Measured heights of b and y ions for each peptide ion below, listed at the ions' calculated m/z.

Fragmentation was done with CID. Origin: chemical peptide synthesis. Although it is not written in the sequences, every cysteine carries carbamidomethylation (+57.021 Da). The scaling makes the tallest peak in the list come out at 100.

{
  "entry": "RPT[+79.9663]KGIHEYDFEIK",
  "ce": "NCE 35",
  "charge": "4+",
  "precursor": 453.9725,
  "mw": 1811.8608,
  "peak_list": [[147.1128, 6, "y1"], [195.1234, 4, "y3^2"], [207.4354, 5, "b5^3"], [245.1301, 5, "b6^3"], [254.1611, 100, "b2"], [260.1969, 48, "y2"], [282.1387, 4, "b4^2"], [290.8164, 5, "b7^3"], [326.1711, 2, "y5^2"], [333.8306, 4, "b8^3"], [367.1915, 3, "b6^2"], [388.1850, 7, "b9^3"], [389.2395, 12, "y3"], [398.5327, 12, "y9^3"], [407.7027, 9, "y6^2"], [417.5399, 7, "y10^3"], [426.5273, 23, "b10^3"], [435.1752, 51, "b3"], [435.7209, 56, "b7^2"], [460.2382, 4, "y11^3"], [472.2240, 3, "y7^2"], [475.5501, 2, "b11^3"], [500.2422, 4, "b8^2"], [518.5643, 4, "b12^3"], [520.5762, 8, "y12^3"], [536.3079, 11, "y4"], [540.7535, 10, "y8^2"], [552.9272, 3, "y13^3"], [556.2590, 4, "b13^3"], [563.2701, 7, "b4"], [581.7739, 6, "b9^2"], [597.2955, 4, "y9^2"], [625.8062, 23, "y10^2"], [639.2874, 15, "b10^2"], [651.3348, 12, "y5"], [689.8537, 46, "y11^2"], [712.8215, 22, "b11^2"], [733.3757, 2, "b6"], [777.3428, 6, "b12^2"], [814.3981, 6, "y6"], [943.4407, 3, "y7"]]
}

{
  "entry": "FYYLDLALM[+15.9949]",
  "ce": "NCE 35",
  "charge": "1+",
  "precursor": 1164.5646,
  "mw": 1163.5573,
  "peak_list": [[463.2585, 4, "y4"], [474.2024, 2, "b3"], [578.2854, 4, "y5"], [587.2864, 5, "b4"], [691.3695, 2, "y6"], [702.3134, 14, "b5"], [815.3974, 21, "b6"], [854.4328, 11, "y7"], [886.4345, 91, "b7"], [999.5186, 100, "b8"], [1017.4962, 2, "y8"]]
}

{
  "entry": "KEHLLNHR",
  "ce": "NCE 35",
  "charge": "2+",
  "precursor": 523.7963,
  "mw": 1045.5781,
  "peak_list": [[175.1190, 14, "y1"], [254.6475, 6, "b4^2"], [258.1448, 12, "b2"], [270.1561, 1, "y4^2"], [311.1896, 2, "b5^2"], [312.1779, 10, "y2"], [326.6981, 5, "y5^2"], [368.2110, 3, "b6^2"], [395.2037, 100, "b3"], [426.2208, 24, "y3"], [436.7405, 5, "b7^2"], [459.7488, 53, "y7^2"], [508.2878, 38, "b4"], [539.3049, 52, "y4"], [621.3719, 11, "b5"], [652.3889, 38, "y5"], [735.4148, 5, "b6"], [789.4478, 57, "y6"], [872.4737, 22, "b7"], [918.4904, 24, "y7"]]
}